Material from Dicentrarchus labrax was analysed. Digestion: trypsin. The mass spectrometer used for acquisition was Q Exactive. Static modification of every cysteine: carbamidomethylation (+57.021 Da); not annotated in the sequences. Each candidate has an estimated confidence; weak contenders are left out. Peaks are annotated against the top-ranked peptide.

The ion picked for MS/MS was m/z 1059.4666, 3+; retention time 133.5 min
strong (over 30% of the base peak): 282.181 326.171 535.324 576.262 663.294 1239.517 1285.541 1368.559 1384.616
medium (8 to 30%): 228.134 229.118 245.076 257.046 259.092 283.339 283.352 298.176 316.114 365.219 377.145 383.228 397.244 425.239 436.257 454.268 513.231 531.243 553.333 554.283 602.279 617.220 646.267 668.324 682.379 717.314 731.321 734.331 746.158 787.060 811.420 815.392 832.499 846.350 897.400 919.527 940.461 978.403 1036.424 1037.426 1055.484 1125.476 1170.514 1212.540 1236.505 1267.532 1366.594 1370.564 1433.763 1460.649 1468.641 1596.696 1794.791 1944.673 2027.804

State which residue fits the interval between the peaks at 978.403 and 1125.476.
The gap is 147.073, which matches phenylalanine (F), residue mass 147.068.

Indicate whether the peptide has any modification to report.
No, nothing to report.

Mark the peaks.
- 229.118: internal VE
- 245.076: internal ED
- 259.092: internal EE
- 282.181: b3
- 316.114: y3-NH3
- 326.171: internal PDL
- 377.145: internal NFD
- 383.228: internal PIAT
- 425.239: internal VPDL
- 436.257: b5-H2O
- 454.268: b5
- 535.324: b6-H2O
- 553.333: b6
- 554.283: internal PDLVE
- 576.262: y5
- 646.267: y6-NH3
- 663.294: y6
- 668.324: internal PDLVEN
- 682.379: b7
- 717.314: y7-NH3
- 734.331: y7
- 811.420: b8
- 846.350: y8-NH3
- 940.461: b9
- 978.403: y9
- 1055.484: b10
- 1125.476: y10
- 1170.514: b11
- 1239.517: y11
- 1267.532: b12-H2O
- 1285.541: b12
- 1366.594: b13-H2O
- 1368.559: y12
- 1384.616: b13
- 1596.696: b15

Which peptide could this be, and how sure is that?
* APIATVEEEDDDVPDLVENFDEASKDEAN (98%)